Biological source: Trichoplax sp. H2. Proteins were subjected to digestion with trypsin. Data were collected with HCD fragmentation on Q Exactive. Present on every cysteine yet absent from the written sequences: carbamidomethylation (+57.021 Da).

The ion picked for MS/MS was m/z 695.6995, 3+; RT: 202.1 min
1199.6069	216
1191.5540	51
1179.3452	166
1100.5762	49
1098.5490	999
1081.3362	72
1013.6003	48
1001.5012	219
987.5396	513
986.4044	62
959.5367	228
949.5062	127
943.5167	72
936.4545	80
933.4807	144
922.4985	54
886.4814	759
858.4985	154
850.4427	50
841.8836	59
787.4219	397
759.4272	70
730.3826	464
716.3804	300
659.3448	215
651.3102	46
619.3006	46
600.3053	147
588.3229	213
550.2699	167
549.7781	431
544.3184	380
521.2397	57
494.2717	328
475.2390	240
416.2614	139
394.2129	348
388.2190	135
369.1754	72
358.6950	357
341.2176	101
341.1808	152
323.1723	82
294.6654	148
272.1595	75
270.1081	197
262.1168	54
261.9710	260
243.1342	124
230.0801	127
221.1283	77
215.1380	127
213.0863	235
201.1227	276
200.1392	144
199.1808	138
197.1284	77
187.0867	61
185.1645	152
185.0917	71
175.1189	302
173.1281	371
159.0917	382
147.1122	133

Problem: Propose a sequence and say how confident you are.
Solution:
1. RGNFIQAVTPDGVADQAGLR (secure)

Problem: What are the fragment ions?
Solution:
mz,ion
175.1189,y1
416.2614,y4
544.3184,y5
659.3448,y6
730.3826,y7
1001.5012,y10
1098.5490,y11
549.7781,y11++
475.2390,b4
588.3229,b5
294.6654,b5++
716.3804,b6
358.6950,b6++
787.4219,b7
394.2129,b7++
886.4814,b8
987.5396,b9
494.2717,b9++
1199.6069,b11
600.3053,b11++
759.4272,a7
959.5367,a9
173.1281,internal VT-CO
185.0917,internal PD-CO
201.1227,internal VT
213.0863,internal PD
262.1168,internal NF
270.1081,internal PDG
272.1595,internal AVT
369.1754,internal PDGV

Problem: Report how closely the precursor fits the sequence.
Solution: Computed m/z 695.6994, giving +0.2 ppm error.

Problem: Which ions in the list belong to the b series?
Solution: b4, b5, b6, b7, b8, b9 and b11.

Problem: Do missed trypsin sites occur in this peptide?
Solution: Number missed: 1, directly after R1.